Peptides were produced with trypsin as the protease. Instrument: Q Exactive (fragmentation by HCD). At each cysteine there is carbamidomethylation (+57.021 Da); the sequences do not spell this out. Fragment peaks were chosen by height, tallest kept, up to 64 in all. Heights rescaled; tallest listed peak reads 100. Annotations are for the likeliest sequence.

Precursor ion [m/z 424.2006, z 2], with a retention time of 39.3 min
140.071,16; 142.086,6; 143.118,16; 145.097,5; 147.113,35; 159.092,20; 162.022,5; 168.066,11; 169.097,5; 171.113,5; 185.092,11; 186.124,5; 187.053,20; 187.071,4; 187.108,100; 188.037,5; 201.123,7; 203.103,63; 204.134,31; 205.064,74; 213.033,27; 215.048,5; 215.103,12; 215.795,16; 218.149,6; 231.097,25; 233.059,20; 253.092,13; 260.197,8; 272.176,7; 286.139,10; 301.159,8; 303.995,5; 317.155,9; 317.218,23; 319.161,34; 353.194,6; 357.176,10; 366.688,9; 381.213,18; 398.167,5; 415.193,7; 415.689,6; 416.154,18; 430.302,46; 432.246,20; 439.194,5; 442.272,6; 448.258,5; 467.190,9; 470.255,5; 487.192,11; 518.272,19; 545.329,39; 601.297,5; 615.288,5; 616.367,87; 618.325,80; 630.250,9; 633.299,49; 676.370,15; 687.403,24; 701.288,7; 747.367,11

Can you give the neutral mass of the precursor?
Take the m/z, subtract 1.00728, multiply what remains by 2, and you get 846.387 Da.

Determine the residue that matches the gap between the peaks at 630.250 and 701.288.
Between the peaks lies a gap of 71.038, matching alanine (A), for which the residue mass is 71.037.

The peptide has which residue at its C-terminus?
The residue is lysine (K).

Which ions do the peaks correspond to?
y1 147.113, y2 218.149, y3 381.213, y4 518.272, y5 633.299, y5(2+) 317.155, y6(2+) 366.688, b2 215.103, b4 467.190, b5 630.250, b6 701.288, y2-NH3 201.123, y5-H2O 615.288, a2 187.108, a4 439.194, parent-H2O(2+) 415.193, parent-NH3(2+) 415.689, int DHY 416.154, int DHYA 487.192

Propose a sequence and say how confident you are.
DVDHYAK - firm, 99%

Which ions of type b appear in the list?
b2, b4, b5 and b6.

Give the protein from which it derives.
Spectrin alpha chain, non-erythrocytic 1 (SPTAN1, A0A3Q1N827), residues 640 to 646.